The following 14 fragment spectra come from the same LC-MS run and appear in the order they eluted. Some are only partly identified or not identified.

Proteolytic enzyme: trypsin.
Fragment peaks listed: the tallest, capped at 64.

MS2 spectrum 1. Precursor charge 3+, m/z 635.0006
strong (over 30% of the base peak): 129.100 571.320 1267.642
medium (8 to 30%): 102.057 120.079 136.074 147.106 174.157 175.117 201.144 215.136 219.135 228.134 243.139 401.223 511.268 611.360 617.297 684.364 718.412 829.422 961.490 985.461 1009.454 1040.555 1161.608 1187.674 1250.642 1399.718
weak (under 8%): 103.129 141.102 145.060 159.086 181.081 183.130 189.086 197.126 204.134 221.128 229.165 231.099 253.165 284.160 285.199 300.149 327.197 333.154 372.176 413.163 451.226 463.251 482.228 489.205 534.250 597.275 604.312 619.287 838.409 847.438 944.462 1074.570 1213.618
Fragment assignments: y6 at 718.412, y7 +E at 847.438, y8 +N at 961.490, y9 +L at 1074.570, y10 +S at 1161.608, b2 +LE at 243.139, b3 +E at 372.176, y8-NH3 at 944.462, y12-H2O at 1399.718, a2 at 215.136
Best hit: LEELQQSLNESENIKK picked at isotope +1, fairly confident
Formula: C80H136N22O31; Theoretical neutral mass: 1900.9742 Da; Share of listed intensity explained: 14%; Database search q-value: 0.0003

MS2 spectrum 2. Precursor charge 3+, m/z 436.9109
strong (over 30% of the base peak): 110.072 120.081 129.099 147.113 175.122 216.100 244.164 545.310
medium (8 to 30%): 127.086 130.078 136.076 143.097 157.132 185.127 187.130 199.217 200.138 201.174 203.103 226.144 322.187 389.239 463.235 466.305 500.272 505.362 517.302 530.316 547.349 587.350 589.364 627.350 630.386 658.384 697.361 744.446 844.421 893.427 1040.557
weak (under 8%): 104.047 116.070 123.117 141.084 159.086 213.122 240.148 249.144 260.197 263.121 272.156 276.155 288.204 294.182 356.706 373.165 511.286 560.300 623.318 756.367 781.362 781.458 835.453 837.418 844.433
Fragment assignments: y1 +K at 147.113, y2 +L at 260.197, y3 +E at 389.239, y5 +GN at 560.300, y6 +H at 697.361, y7 +F at 844.433, y9 +PV at 1040.557, a2 at 127.086, Imm-H at 110.072, Imm-F at 120.081
Best hit: GPLPVFHGNELK picked at isotope +1, fairly confident
Formula: C61H94N16O16; Theoretical neutral mass: 1306.7034 Da; Share of listed intensity explained: 20%; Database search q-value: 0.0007

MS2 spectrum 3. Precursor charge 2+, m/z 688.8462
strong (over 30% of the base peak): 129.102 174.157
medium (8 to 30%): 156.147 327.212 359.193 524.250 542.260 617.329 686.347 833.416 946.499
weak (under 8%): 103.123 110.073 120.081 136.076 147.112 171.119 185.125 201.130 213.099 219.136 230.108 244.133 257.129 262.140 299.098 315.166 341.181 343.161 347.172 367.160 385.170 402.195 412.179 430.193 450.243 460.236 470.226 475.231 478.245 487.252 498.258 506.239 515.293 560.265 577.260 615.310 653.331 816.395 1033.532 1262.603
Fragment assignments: y1 +K at 147.112, y2 +D at 262.140, y3 +P at 359.193, y4 +Q at 487.252, y5 +Q at 615.310, y6 +A at 686.347, y7 +F at 833.416, y8 +L at 946.499, y9 +S at 1033.532, y11 +DN at 1262.603, b3 +LDN at 343.161, b4 +S at 430.193, y1-H2O at 129.102, y3-H2O at 341.181, y4-NH3 at 470.226, y7-NH3 at 816.395, b4-H2O at 412.179, a3 at 315.166, internal-FAQ at 347.172, internal-FAQQ at 475.231, Imm-F at 120.081
Best hit: LDNSLFAQQPDK picked at isotope +1, confident
Formula: C60H94N16O21; Theoretical neutral mass: 1374.6779 Da; Share of listed intensity explained: 56%; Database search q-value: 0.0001

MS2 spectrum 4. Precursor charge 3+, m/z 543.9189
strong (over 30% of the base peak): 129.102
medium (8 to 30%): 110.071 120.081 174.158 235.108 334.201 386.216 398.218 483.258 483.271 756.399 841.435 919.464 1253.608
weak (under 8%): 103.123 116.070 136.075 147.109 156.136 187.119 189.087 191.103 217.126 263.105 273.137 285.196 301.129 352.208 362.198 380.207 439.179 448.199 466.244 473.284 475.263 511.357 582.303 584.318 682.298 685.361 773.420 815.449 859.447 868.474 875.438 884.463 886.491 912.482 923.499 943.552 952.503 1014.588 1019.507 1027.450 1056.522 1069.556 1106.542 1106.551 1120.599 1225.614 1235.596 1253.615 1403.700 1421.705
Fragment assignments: y3 +PNR at 386.216, y4 +P at 483.271, y5 +T at 584.318, y6 +T at 685.361, y7 +A at 756.399, y8 +Y at 919.464, y9 +H at 1056.522, b2 +DF at 263.105, y4-NH3 at 466.244, b8-H2O at 1027.450, a2 at 235.108, internal-FYH at 448.199, Imm-H at 110.071, Imm-F at 120.081, Imm-Y at 136.075
Best hit: DFFYHYATTPPNR picked at isotope +1, confident
Formula: C77H101N19O21; Theoretical neutral mass: 1627.7419 Da; Share of listed intensity explained: 29%; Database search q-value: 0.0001

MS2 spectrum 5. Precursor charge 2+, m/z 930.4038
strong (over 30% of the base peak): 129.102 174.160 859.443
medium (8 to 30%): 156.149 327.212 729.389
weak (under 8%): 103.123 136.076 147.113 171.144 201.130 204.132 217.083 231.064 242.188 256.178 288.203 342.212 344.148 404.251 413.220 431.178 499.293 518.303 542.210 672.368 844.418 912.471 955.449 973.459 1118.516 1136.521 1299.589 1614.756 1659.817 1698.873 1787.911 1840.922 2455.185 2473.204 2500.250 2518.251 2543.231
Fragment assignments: y1 +K at 147.113, y2 +G at 204.132, y4 +SL at 404.251, y5 +N at 518.303, y7 +PG at 672.368, y8 +G at 729.389, y9 +N(deam) at 844.418, y10 +E at 973.459, y11 +Y at 1136.521, y12 +Y at 1299.589, b2 +DD at 231.064, b3 +L at 344.148, b4 +S at 431.178, y1-H2O at 129.102, y10-H2O at 955.449, y11-H2O at 1118.516, b5-H2O at 542.210, Imm-Y at 136.076
Best hit: DDLSEYYEN(deam)GPGNSLGK picked at isotope +1, fairly confident
Formula: C79H115N19O33; Theoretical neutral mass: 1857.7905 Da; Share of listed intensity explained: 46%

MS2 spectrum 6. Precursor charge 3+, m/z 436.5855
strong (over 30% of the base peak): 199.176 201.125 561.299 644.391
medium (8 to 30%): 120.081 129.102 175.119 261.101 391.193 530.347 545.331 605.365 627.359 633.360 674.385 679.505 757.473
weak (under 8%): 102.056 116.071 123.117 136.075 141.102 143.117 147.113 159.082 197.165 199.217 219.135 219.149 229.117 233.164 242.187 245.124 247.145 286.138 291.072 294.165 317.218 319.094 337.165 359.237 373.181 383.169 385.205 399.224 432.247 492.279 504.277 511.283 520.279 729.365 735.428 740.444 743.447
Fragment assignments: y1 +R at 175.119, y3 +ES at 391.193, y4 +L at 504.277, y5 +G at 561.299, y6 +I at 674.385, b2 +KI at 242.187, b4 +DY at 520.279, b5 +I at 633.360, y2-NH3 at 245.124, y3-H2O at 373.181, a4 at 492.279, a5 at 605.365, Imm-E at 102.056, Imm-Y at 136.075
Best hit: KIDYIIGLESR picked at isotope +1, confident
Formula: C59H99N15O18; Theoretical neutral mass: 1305.7293 Da; Share of listed intensity explained: 22%; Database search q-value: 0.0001

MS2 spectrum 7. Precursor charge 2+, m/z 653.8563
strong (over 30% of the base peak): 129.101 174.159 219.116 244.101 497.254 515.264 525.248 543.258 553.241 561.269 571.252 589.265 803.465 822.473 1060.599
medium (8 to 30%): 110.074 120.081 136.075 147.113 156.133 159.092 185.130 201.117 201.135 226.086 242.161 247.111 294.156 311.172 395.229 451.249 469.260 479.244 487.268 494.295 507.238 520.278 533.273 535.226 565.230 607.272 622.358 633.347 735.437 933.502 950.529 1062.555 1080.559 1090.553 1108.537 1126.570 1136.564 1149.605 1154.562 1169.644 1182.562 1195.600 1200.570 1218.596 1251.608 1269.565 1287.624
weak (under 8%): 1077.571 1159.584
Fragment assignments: y1 +K at 147.113, y3 +TF at 395.229, y4 +V at 494.295, y5 +Q at 622.358, y6 +I at 735.437, y7 +S at 822.473, y8 +Q at 950.529, y1-H2O at 129.101, y8-NH3 at 933.502, b2-H2O at 226.086, Imm-F at 120.081
Best hit: ENIQSIQVTFK, fairly confident
Formula: C58H95N15O19; Theoretical neutral mass: 1305.6929 Da; Share of listed intensity explained: 19%

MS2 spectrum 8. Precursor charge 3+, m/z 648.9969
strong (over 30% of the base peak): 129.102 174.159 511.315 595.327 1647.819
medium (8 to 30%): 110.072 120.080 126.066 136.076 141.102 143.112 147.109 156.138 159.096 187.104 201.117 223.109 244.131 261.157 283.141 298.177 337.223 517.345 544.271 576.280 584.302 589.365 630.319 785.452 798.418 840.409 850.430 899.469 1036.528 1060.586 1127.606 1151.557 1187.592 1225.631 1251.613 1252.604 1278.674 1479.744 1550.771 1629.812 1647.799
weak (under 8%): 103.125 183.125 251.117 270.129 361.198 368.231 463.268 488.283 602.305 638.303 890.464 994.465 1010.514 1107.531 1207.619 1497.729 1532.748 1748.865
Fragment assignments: y2 +NK at 261.157, y4 +NL at 488.283, y6 +YF at 798.418, y7 +T at 899.469, y8 +H at 1036.528, y9 +N(deam) at 1151.557, y9(2+) at 576.280, y10 +T at 1252.604, y12 +NI at 1479.744, y13 +A at 1550.771, y14 +P at 1647.819, y15 +T at 1748.865, b3 +VPT at 298.177, y1-H2O at 129.102, y2-NH3 at 244.131, y13-H2O at 1532.748, y14-H2O at 1629.812, internal-PAN at 283.141, Imm-H at 110.072, Imm-F at 120.080, Imm-Y at 136.076
Best hit: VPTPANITN(deam)HTYFNLNK, confident
Formula: C88H133N23O27; Theoretical neutral mass: 1943.9741 Da; Share of listed intensity explained: 43%; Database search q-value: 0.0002

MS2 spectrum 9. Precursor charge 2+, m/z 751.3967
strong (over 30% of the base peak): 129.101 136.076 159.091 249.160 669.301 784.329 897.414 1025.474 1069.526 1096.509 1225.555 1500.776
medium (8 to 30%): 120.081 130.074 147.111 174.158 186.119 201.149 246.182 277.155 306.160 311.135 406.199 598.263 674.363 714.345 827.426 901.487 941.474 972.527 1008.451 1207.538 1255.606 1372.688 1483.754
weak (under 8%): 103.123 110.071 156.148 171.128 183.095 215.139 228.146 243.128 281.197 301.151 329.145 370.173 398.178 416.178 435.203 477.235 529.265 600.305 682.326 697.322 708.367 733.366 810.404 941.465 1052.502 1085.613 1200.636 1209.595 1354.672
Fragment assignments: y1 +K at 147.111, y2 +V at 246.182, y5 +NQW at 674.363, y7 +NI at 901.487, y8 +A at 972.527, y9 +L at 1085.613, y10 +D at 1200.636, y12 +GD at 1372.688, b3 +KGD at 301.151, b4 +D at 416.178, b5 +L at 529.265, b6 +A at 600.305, b7 +N at 714.345, b8 +I at 827.426, b9 +N at 941.465, b10 +Q at 1069.526, b11 +W at 1255.606, b12 +V at 1354.672, y1-H2O at 129.101, b7-NH3 at 697.322, b8-NH3 at 810.404, b10-NH3 at 1052.502, prec at 1500.776, Imm-W at 159.091
Best hit: KGDDLANINQWVK picked at isotope +1, confident
Formula: C66H105N19O21; Theoretical neutral mass: 1499.7732 Da; Share of listed intensity explained: 37%; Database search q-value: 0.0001

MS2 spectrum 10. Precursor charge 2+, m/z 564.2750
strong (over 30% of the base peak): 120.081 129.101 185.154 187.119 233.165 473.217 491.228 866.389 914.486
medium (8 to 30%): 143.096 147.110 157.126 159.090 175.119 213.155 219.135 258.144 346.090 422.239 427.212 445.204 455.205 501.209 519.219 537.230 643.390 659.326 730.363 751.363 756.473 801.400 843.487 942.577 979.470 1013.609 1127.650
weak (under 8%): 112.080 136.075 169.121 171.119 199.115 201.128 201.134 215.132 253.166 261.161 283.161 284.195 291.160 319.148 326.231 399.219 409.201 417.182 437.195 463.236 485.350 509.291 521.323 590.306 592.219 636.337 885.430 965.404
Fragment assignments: y3 +FQK at 422.239, y5 +DV at 636.337, y6 +D at 751.363, y7 +D at 866.389, y8 +L at 979.470, b2 +FL at 261.161, y1-H2O at 129.101, y2-NH3 at 258.144, a2 at 233.165, internal-DDD at 346.090, Imm-F at 120.081
Best hit: FLDDDVFQK picked at isotope +1, fairly confident
Formula: C52H75N11O17; Theoretical neutral mass: 1125.5342 Da; Share of listed intensity explained: 29%; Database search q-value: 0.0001

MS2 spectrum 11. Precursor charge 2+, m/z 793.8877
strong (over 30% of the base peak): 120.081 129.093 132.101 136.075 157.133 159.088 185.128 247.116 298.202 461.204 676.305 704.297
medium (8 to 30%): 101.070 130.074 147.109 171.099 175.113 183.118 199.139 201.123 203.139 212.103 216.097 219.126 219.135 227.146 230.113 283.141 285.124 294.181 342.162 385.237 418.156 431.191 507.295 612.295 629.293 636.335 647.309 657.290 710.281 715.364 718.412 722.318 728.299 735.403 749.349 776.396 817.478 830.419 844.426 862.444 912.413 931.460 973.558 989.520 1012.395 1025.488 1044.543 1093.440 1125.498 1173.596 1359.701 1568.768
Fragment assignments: y1 +L at 132.101, y2 +A at 203.139, b2 +AI at 185.128, b4 +IS at 385.237, b8 at 715.364, b9 +F at 862.444, b10 +Y at 1025.488, b9-H2O at 844.426, a2 at 157.133, internal-TGA-H2O at 212.103, internal-GSA at 216.097, internal-TGA at 230.113, Imm-F at 120.081, Imm-Y at 136.075
Best hit: AIISGSADFYSNTGAL, leaning

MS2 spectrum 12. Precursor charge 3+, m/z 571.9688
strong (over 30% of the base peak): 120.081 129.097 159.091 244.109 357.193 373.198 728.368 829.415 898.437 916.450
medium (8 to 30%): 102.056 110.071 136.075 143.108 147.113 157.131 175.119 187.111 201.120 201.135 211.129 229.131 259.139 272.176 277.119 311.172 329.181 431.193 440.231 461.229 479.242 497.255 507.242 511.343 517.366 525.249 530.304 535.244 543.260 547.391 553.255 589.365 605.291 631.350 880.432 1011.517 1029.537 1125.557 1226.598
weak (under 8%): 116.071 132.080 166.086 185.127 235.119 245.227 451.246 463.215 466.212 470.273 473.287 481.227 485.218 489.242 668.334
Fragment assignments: y1 +R at 175.119, y4 +ANL at 473.287, y5 +G at 530.304, y6 +T at 631.350, y7 +D(-h2o) at 728.368, y8 +T at 829.415, y9 +S at 916.450, y10 +L at 1029.537, b3 +LGW at 357.193, b4 +L at 470.273, y9-H2O at 898.437, y10-H2O at 1011.517, y11-H2O at 1125.557, y12-H2O at 1226.598, b6-NH3 at 668.334, internal-GW at 244.109, internal-LTN-H2O at 311.172, internal-LTN at 329.181, Imm-W at 159.091
Best hit: LGWLTNLSTD(-h2o)TGANLR, leaning; alternatively LGWLTNLST(-h2o)DTGANLR, doubtful

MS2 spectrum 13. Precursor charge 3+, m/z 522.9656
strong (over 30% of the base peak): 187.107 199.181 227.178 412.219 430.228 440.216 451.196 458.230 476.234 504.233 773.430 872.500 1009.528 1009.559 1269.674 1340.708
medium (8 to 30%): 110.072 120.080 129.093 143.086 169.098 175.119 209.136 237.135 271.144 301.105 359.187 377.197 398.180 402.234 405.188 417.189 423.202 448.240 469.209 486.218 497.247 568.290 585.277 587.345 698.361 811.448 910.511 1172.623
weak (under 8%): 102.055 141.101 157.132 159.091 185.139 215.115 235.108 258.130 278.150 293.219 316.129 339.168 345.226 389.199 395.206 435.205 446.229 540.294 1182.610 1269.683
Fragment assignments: y1 +R at 175.119, y3 +LG at 345.226, y5 +EI at 587.345, y6 +W at 773.430, y7 +V at 872.500, y8 +H at 1009.559, y9 +Y at 1172.623, y10 +P at 1269.674, y11 +A at 1340.708, b2 +IL at 227.178, y2-NH3 at 215.115, a2 at 199.181, internal-PYH at 398.180, internal-PYHV at 497.247, Imm-E at 102.055, Imm-H at 110.072, Imm-W at 159.091
Best hit: ILAPYHVWEILGR, confident
Formula: C76H115N19O17; Theoretical neutral mass: 1565.8718 Da; Share of listed intensity explained: 38%; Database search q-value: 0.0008

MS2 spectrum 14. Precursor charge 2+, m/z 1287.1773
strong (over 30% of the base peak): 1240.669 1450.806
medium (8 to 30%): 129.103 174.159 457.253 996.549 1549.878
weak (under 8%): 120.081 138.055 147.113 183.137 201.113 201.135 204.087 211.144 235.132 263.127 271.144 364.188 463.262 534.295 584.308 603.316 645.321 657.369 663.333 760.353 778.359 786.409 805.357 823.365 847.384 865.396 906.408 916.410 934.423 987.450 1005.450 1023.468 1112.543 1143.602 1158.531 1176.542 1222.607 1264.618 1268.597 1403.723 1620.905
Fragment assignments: y4 at 457.253, y6 +SL at 657.369, y7 +E at 786.409, y9 +PL at 996.549, y10 +F at 1143.602, y11 +P at 1240.669, y13 +PI at 1450.806, y14 +V at 1549.878, y15 +A at 1620.905, b3 +SLY at 364.188, b4 +V at 463.262, b5 +A at 534.295, b6 +E at 663.333, b7 +D at 778.359, b8 +S at 865.396, b10 +SA at 1023.468, b6-H2O at 645.321, b7-H2O at 760.353, b8-H2O at 847.384, b9-H2O at 934.423, b10-H2O at 1005.450, internal-PI at 211.144, internal-PFPLE at 584.308, Imm-F at 120.081
Best hit: SLYVAEDSSAVPIPFPLESLPNAR picked at isotope +1, confident
Formula: C117H182N28O37; Theoretical neutral mass: 2571.3221 Da; Share of listed intensity explained: 76%; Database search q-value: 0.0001